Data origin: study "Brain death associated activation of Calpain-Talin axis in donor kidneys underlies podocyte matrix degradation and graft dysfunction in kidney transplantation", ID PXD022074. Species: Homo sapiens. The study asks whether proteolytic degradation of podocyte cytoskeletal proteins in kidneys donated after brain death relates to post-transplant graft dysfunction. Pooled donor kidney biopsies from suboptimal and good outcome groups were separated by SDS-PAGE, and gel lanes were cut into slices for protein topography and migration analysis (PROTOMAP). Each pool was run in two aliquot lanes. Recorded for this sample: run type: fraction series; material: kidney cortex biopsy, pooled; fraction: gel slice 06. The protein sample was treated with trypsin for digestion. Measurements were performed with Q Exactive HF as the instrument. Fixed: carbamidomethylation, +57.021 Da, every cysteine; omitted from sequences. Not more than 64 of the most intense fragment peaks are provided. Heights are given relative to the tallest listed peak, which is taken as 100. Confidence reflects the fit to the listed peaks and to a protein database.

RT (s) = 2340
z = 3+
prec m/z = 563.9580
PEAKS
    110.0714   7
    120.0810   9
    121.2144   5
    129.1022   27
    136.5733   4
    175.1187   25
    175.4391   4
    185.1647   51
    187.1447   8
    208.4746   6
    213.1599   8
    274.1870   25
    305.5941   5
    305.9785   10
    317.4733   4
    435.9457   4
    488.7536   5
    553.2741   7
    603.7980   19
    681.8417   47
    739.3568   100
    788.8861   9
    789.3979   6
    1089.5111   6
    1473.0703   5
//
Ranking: {"LVDGVTECSGRLEVR": "99%"}
Modifications: only the fixed ones
Formula: C69H120N22O25S
Theoretical neutral mass: 1688.8516 Da
Mass error: +0.4 ppm
Cleavages seen: 8 of 14
From protein: Scavenger receptor cysteine-rich type 1 protein M130 (CD163, Q86VB7)
Residues: 268-282
Taxon: Homo sapiens
Stretches of unproven order: G4-V5, C8-E13
Annotation: 739.3568 -> y13 2+, 185.1647 -> a2, 681.8417 -> y12 2+, 175.1187 -> y1, 274.1870 -> y2, 603.7980 -> y10 2+, 788.8861 -> y14 2+, 213.1599 -> b2, 553.2741 -> y9 2+, 488.7536 -> y8 2+